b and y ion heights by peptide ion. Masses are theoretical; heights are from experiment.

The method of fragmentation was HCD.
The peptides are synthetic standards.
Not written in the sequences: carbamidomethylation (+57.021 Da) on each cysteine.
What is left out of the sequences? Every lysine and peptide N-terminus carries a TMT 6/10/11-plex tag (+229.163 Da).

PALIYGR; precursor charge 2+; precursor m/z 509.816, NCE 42
175.119|559 [y1]
232.140|120 [y2]
327.223|80 [b1]
395.204|160 [y3]
398.260|529 [b2]
508.288|110 [y4]
511.344|999 [b3]
621.372|80 [y5]
624.428|420 [b4]
692.409|110 [y6]
787.492|50 [b5]

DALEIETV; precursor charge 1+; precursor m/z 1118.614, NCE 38
219.134|20 [y2]
345.197|460 [b1]
416.234|639 [b2]
529.318|509 [b3]
658.361|999 [b4]
771.445|180 [b5]
900.488|130 [b6]
1001.535|20 [b7]

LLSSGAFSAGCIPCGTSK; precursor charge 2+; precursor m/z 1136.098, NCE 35
343.254|350 [b1]
376.276|150 [y1]
456.338|220 [b2]
463.308|130 [y2]
543.370|150 [b3]
564.355|60 [y3]
621.377|120 [y4]
630.402|80 [b4]
687.424|140 [b5]
758.461|220 [b6]
781.408|60 [y5]
878.460|999 [y6]
905.529|140 [b7]
991.544|80 [y7]
992.561|160 [b8]
1063.599|90 [b9]
1120.620|70 [b10]
1151.575|30 [y8]
1208.596|120 [y9]
1279.634|70 [y10]
1280.651|270 [b11]
1366.666|100 [y11]
1393.735|100 [b12]
1513.734|30 [y12]
1584.771|10 [y13]
1641.793|20 [y14]
1650.818|10 [b14]
1728.825|10 [y15]
1815.857|20 [y16]
1928.941|10 [y17]

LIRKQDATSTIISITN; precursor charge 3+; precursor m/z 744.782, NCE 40
133.061|480 [y1]
234.108|490 [y2]
343.254|70 [b1]
456.338|30 [b2]
485.352|20 [b4^2+]
549.382|30 [b5^2+]
606.895|679 [b6^2+]
612.439|30 [b3]
642.414|70 [b7^2+]
692.937|110 [b8^2+]
736.453|350 [b9^2+]
786.977|999 [b10^2+]
843.519|490 [b11^2+]
900.061|130 [b12^2+]
943.577|50 [b13^2+]
1212.783|20 [b6]

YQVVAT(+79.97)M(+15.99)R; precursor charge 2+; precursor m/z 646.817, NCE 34
175.119|999 [y1]
322.154|849 [y2]
393.234|589 [b1]
521.292|649 [b2]
620.361|929 [b3]
719.429|909 [b4]
790.466|380 [b5]

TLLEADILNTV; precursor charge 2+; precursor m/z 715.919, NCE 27
219.134|291 [y2]
333.177|166 [y3]
446.261|42 [y4]
557.386|83 [b3]
686.429|125 [b4]
757.466|83 [b5]
872.493|874 [b6]
985.577|999 [b7]
1098.661|791 [b8]
1212.704|208 [b9]

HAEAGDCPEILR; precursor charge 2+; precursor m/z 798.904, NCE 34
175.119|280 [y1]
288.203|40 [y2]
367.229|450 [b1]
401.287|160 [y3]
438.266|230 [b2]
485.716|90 [b7^2+]
567.309|270 [b3]
598.764|210 [b9^2+]
627.382|100 [y5]
638.346|100 [b4]
655.306|50 [b10^2+]
695.367|30 [b5]
787.413|999 [y6]
810.394|629 [b6]
902.440|20 [y7]
959.461|110 [y8]
970.425|180 [b7]
1030.499|240 [y9]
1159.541|170 [y10]
1196.520|140 [b9]
1230.578|410 [y11]
1309.604|80 [b10]
1422.688|90 [b11]

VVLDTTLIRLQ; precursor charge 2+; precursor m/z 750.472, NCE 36
147.076|90 [y1]
260.160|90 [y2]
329.239|909 [b1]
416.262|100 [y3]
428.307|539 [b2]
529.346|60 [y4]
541.391|200 [b3]
620.895|569 [b9^2+]
642.430|40 [y5]
656.418|759 [b4]
677.437|110 [b10^2+]
743.477|90 [y6]
757.466|120 [b5]
844.525|999 [y7]
858.513|280 [b6]
959.552|260 [y8]
971.597|260 [b7]
1072.636|380 [y9]
1084.682|70 [b8]
1171.704|559 [y10]

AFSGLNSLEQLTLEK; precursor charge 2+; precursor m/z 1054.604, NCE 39
301.207|749 [b1]
376.276|999 [y1]
448.276|460 [b2]
505.318|430 [y2]
535.308|360 [b3]
592.329|519 [b4]
618.402|290 [y3]
705.413|370 [b5]
719.450|509 [y4]
819.456|350 [b6]
832.534|250 [y5]
906.488|370 [b7]
960.593|180 [y6]
1019.572|150 [b8]
1089.635|180 [y7]
1148.615|310 [b9]
1202.719|120 [y8]
1276.673|170 [b10]
1389.758|180 [b11]
1403.794|160 [y10]

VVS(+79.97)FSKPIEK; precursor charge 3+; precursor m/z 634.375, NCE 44
329.239|819 [b1]
376.276|999 [y1]
428.307|270 [b2]
505.318|430 [y2]
536.860|80 [y5^2+]
580.376|90 [y6^2+]
618.402|120 [y3]
653.910|50 [y7^2+]
715.455|889 [y4]

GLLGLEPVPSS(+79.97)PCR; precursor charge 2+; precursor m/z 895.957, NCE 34
175.119|180 [y1]
287.192|80 [b1]
400.276|320 [b2]
432.202|999 [y3]
513.360|330 [b3]
570.381|200 [b4]
683.465|290 [b5]
783.286|230 [y6]
812.508|879 [b6]
909.561|90 [b7]
979.407|150 [y8]
1008.629|470 [b8]

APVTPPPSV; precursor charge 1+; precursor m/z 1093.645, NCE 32
205.118|10 [y2]
301.207|400 [b1]
302.171|120 [y3]
398.260|60 [b2]
399.224|539 [y4]
496.277|999 [y5]
497.328|290 [b3]
597.324|50 [y6]
598.376|889 [b4]
695.429|20 [b5]
793.445|40 [y8]

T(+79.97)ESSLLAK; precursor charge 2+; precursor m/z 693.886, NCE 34
376.276|999 [y1]
411.184|490 [b1]
447.313|879 [y2]
540.227|190 [b2]
560.397|569 [y3]
627.259|80 [b3]
673.481|340 [y4]
760.513|310 [y5]
827.375|70 [b5]
847.545|490 [y6]
940.459|110 [b6]
976.588|480 [y7]
1011.496|100 [b7]

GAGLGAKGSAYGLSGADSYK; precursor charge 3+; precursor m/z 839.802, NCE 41
287.192|340 [b1]
358.229|300 [b2]
376.276|869 [y1]
415.250|410 [b3]
507.329|160 [b7^2+]
528.334|320 [b4]
535.840|190 [b8^2+]
539.339|310 [y2]
579.356|450 [b9^2+]
585.356|310 [b5]
614.874|400 [b10^2+]
626.371|999 [y3]
656.393|230 [b6]
696.406|230 [b11^2+]
724.917|420 [b12^2+]
741.398|180 [y4]
781.459|110 [b13^2+]
812.435|80 [y5]
824.975|50 [b14^2+]
853.486|60 [b15^2+]
869.457|200 [y6]
889.004|50 [b16^2+]
931.507|30 [y14^2+]
946.518|140 [b17^2+]
956.489|260 [y7]
1013.651|50 [b7]
1069.573|50 [y8]
1126.594|150 [y9]
1228.741|30 [b10]
1289.657|50 [y10]
1504.748|40 [y13]